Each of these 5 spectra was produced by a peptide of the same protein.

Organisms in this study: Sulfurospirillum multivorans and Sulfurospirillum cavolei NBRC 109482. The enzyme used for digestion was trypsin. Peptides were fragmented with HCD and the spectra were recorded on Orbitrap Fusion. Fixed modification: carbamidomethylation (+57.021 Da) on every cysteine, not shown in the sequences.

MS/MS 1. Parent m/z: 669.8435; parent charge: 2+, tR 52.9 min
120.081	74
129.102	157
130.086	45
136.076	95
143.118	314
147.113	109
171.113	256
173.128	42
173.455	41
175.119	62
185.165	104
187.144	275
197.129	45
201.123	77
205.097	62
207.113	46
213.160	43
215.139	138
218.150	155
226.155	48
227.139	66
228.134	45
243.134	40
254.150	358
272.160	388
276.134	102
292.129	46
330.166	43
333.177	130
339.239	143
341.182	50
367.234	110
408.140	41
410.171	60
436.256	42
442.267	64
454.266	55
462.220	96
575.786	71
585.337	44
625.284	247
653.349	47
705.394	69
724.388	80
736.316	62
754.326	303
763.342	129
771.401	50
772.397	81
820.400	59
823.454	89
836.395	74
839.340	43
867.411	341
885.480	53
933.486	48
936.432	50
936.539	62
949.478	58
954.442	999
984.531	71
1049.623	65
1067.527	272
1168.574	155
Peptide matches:
1. GLTLSLEYEDAK (99%)
Fragment matches: 147.113 [y1]; 218.150 [y2]; 333.177 [y3]; 462.220 [y4]; 625.284 [y5]; 754.326 [y6]; 867.411 [y7]; 954.442 [y8]; 1067.527 [y9]; 1168.574 [y10]; 171.113 [b2]; 272.160 [b3]; 129.102 [y1-H2O]; 130.086 [y1-NH3]; 201.123 [y2-NH3]; 736.316 [y6-H2O]; 936.432 [y8-H2O]; 575.786 [y10-H2O++]; 254.150 [b3-H2O]; 367.234 [b4-H2O]; 454.266 [b5-H2O]; 143.118 [a2]; 187.144 [int(LT-CO)]; 197.129 [int(LT-H2O)]; 215.139 [int(LT)]; 243.134 [int(LE)]; 330.166 [int(SLE)]; 408.140 [int(YED)]; 136.076 [imm(Y)]

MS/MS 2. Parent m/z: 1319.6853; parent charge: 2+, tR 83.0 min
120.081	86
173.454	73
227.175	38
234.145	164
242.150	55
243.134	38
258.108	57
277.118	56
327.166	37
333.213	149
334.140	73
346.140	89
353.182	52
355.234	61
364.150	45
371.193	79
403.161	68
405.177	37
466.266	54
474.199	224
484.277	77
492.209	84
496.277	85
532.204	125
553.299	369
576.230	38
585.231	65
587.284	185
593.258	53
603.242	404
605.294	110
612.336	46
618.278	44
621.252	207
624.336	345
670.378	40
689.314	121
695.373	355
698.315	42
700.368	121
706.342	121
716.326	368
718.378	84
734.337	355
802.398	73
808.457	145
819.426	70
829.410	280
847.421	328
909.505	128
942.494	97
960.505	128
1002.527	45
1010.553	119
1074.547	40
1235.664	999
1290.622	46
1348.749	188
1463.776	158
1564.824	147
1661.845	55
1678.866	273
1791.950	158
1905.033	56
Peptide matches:
1. ESFEGALLLNTDLPQTTLAAGYVSK (98%)
Fragment matches: 234.145 [y2]; 333.213 [y3]; 496.277 [y4]; 553.299 [y5]; 624.336 [y6]; 695.373 [y7]; 808.457 [y8]; 909.505 [y9]; 1010.553 [y10]; 1235.664 [y12]; 1348.749 [y13]; 1463.776 [y14]; 1564.824 [y15]; 1678.866 [y16]; 1791.950 [y17]; 1905.033 [y18]; 364.150 [b3]; 621.252 [b6]; 734.337 [b7]; 847.421 [b8]; 960.505 [b9]; 1074.547 [b10]; 1290.622 [b12]; 1661.845 [y16-NH3]; 346.140 [b3-H2O]; 532.204 [b5-H2O]; 603.242 [b6-H2O]; 716.326 [b7-H2O]; 829.410 [b8-H2O]; 942.494 [b9-H2O]; 593.258 [a6]; 706.342 [a7]; 819.426 [a8]; 227.175 [int(LL)]; 242.150 [int(GAL)]; 258.108 [int(EGA)]; 277.118 [int(FE)]; 327.166 [int(PQT)]; 334.140 [int(FEG)]; 355.234 [int(GALL)]; 371.193 [int(EGAL)]; 405.177 [int(FEGA)]; 612.336 [int(PQTTLA)]; 120.081 [imm(F)]

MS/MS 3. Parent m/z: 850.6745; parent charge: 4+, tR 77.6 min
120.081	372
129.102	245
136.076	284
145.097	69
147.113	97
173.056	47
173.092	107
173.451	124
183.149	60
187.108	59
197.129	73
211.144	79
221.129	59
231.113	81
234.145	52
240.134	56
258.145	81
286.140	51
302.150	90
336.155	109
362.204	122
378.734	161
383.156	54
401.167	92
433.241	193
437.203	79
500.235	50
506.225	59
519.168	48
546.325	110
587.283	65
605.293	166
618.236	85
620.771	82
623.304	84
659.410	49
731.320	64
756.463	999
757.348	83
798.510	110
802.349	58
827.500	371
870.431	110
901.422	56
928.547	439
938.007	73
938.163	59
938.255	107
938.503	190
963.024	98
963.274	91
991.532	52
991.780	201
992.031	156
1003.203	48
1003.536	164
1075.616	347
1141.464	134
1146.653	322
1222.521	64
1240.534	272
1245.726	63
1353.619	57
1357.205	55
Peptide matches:
1. TAYTSVSSDDNVILGM[Oxidation]GNGAGGAVAFTAPLIAGASK (99%)
Fragment matches: 147.113 [y1]; 234.145 [y2]; 362.204 [y4]; 433.241 [y5]; 546.325 [y6]; 659.410 [y7]; 756.463 [y8]; 378.734 [y8++]; 827.500 [y9]; 928.547 [y10]; 1075.616 [y11]; 1146.653 [y12]; 1245.726 [y13]; 173.092 [b2]; 336.155 [b3]; 437.203 [b4]; 623.304 [b6]; 1141.464 [b11]; 1240.534 [b12]; 1353.619 [b13]; 129.102 [y1-H2O]; 506.225 [b5-H2O]; 605.293 [b6-H2O]; 1222.521 [b12-H2O]; 145.097 [a2]; 183.149 [int(PL-CO)]; 187.108 [int(SV)]; 211.144 [int(PL)]; 120.081 [imm(F)]; 136.076 [imm(Y)]

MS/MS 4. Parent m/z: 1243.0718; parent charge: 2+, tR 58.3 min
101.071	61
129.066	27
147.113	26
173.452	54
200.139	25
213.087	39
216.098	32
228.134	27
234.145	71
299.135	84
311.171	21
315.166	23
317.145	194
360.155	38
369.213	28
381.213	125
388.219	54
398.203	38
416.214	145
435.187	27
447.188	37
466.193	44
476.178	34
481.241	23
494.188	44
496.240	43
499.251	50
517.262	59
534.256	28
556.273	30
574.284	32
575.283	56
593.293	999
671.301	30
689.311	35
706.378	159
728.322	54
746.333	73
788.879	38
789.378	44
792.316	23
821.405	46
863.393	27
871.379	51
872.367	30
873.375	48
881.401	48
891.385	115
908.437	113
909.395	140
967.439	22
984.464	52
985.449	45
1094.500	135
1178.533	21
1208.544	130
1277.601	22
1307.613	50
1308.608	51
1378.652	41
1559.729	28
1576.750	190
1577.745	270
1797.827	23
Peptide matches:
1. TSQVTGDGYPTAVNGESDIPDFSK (99%)
Fragment matches: 147.113 [y1]; 234.145 [y2]; 381.213 [y3]; 496.240 [y4]; 593.293 [y5]; 706.378 [y6]; 821.405 [y7]; 908.437 [y8]; 1094.500 [y10]; 1208.544 [y11]; 1307.613 [y12]; 1378.652 [y13]; 1576.750 [y15]; 788.879 [y15++]; 317.145 [b3]; 416.214 [b4]; 517.262 [b5]; 574.284 [b6]; 689.311 [b7]; 746.333 [b8]; 909.395 [b9]; 1178.533 [b12]; 1277.601 [b13]; 575.283 [y5-H2O]; 1559.729 [y15-NH3]; 299.135 [b3-H2O]; 398.203 [b4-H2O]; 499.251 [b5-H2O]; 556.273 [b6-H2O]; 671.301 [b7-H2O]; 728.322 [b8-H2O]; 891.385 [b9-H2O]; 388.219 [a4]; 881.401 [a9]; 200.139 [int(QV-CO)]; 213.087 [int(PD)]; 216.098 [int(SQ)]; 228.134 [int(QV)]; 315.166 [int(SQV)]; 360.155 [int(PDF)]; 369.213 [int(PTAV)]; 447.188 [int(PDFS)]; 101.071 [imm(Q)]; 789.378 [y15++ iso1]; 1308.608 [y12 iso1]; 1577.745 [y15 iso1]

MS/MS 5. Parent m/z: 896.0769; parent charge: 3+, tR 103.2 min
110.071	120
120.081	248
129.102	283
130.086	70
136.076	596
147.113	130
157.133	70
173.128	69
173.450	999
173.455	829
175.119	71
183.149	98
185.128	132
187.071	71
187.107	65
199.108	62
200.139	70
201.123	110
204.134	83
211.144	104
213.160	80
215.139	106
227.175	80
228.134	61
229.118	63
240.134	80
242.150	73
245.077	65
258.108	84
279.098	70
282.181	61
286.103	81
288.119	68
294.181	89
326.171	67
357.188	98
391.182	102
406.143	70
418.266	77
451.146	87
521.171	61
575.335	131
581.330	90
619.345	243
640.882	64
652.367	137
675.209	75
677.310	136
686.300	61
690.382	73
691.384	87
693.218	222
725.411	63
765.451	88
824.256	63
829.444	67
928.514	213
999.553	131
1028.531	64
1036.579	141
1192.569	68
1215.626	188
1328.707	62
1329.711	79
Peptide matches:
1. [Gln->pyro-Glu]-QMYDGDMYGSGAVLSEAYIAYTIGK (99%)
Fragment matches: 147.113 [y1]; 204.134 [y2]; 418.266 [y4]; 581.330 [y5]; 652.367 [y6]; 765.451 [y7]; 928.514 [y8]; 999.553 [y9]; 1215.626 [y11]; 1328.707 [y12]; 406.143 [b3]; 521.171 [b4]; 693.218 [b6]; 824.256 [b7]; 129.102 [y1-H2O]; 130.086 [y1-NH3]; 187.107 [y2-NH3]; 201.123 [y4-NH3++]; 675.209 [b6-H2O]; 228.134 [int(GAV)]; 288.119 [int(SEA)]; 451.146 [int(YDGD)]; 136.076 [imm(Y)]; 1329.711 [y12 iso1]

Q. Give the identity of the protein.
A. Outer membrane porin (SMUL_0627, A0AA86ALN7, Sulfurospirillum multivorans).

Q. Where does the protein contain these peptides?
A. QMYDGDMYGSGAVLSEAYIAYTIGK (93-117), ESFEGALLLNTDLPQTTLAAGYVSK (142-166), TSQVTGDGYPTAVNGESDIPDFSK (171-194), TAYTSVSSDDNVILGMGNGAGGAVAFTAPLIAGASK (305-340), GLTLSLEYEDAK (409-420).

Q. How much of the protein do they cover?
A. The protein has 442 residues and they cover 122 of them (28%).